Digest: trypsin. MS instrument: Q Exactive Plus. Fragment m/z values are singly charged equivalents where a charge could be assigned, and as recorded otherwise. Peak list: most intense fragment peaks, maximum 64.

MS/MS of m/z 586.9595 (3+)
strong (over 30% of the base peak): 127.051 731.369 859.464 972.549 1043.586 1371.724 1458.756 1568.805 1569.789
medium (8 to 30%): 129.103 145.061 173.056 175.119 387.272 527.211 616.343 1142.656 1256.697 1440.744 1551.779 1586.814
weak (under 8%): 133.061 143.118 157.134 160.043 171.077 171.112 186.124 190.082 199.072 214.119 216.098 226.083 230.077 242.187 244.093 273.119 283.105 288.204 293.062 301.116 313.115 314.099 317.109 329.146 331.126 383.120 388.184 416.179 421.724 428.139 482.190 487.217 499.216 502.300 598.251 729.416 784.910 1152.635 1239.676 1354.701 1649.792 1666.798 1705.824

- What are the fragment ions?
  {"y_1": 175.119, "y_2": 288.204, "y_3": 387.272, "y_4": 502.300, "y_5": 616.343, "y_6": 731.369, "y_7": 859.464, "y_8": 972.549, "y_9": 1043.586, "y_10": 1142.656, "y_11": 1256.697, "y_12": 1371.724, "y_13": 1458.756, "y_14": 1586.814, "b_2": 173.056, "b_3": 301.116, "y_7-NH3^2": 421.724, "y_11-NH3": 1239.676, "y_12-NH3": 1354.701, "y_13-H2O": 1440.744, "y_14-H2O": 1568.805, "y_14-NH3": 1569.789, "y_14-H2O^2": 784.910, "b_3-H2O": 283.105, "a_2": 145.061, "a_3": 273.119, "int VA-CO": 143.118, "int VA": 171.112, "int NV-CO": 186.124, "int NV": 214.119, "int QS": 216.098, "int DN": 230.077, "int LK": 242.187, "int DQ": 244.093, "int DQS-H2O": 313.115, "int SDN": 317.109, "int DNV": 329.146, "int DQS": 331.126, "int SDNV": 416.179}

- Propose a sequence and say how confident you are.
  GDQSDNVALKDNDVIR, probability 0.99